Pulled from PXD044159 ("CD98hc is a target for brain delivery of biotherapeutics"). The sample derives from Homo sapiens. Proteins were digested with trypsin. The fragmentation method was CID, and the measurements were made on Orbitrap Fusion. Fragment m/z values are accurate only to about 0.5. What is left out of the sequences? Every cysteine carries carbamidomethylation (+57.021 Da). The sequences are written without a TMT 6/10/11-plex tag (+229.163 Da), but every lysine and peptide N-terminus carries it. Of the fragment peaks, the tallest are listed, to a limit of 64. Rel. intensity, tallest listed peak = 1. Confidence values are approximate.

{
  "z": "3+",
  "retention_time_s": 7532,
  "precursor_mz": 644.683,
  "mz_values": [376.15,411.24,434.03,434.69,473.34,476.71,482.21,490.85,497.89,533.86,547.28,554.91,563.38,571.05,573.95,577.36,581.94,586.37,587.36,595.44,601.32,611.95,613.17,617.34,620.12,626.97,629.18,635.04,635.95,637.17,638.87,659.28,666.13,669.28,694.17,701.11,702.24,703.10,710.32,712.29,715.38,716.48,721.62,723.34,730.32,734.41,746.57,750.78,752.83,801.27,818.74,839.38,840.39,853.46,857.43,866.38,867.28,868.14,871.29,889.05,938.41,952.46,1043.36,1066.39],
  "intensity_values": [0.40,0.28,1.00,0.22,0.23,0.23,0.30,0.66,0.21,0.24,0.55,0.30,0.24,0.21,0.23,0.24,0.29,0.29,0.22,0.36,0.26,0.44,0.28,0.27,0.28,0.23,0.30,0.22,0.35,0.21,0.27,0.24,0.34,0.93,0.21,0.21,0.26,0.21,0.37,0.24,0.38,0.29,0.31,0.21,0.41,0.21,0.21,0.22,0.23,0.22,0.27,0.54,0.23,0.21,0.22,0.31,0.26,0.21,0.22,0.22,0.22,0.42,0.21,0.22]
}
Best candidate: LEQ[Deamidated]EHLLEDIAHVR
How sure: moderate
Neutral mass: 1931.027 Da
Ions assigned:
ion	m/z
b9++	669.28
b6++	490.85
b7++	547.28
y7+	839.38
b8++	611.95
y8+	952.46
b4+	730.32
y6+	710.32
y5+	595.44
y11++	666.13
y4+	482.21
y3+	411.24
parent-H2O+++	638.87
b3+	601.32
b4-H2O+	712.29
y7+ iso1	840.39
y8++	476.71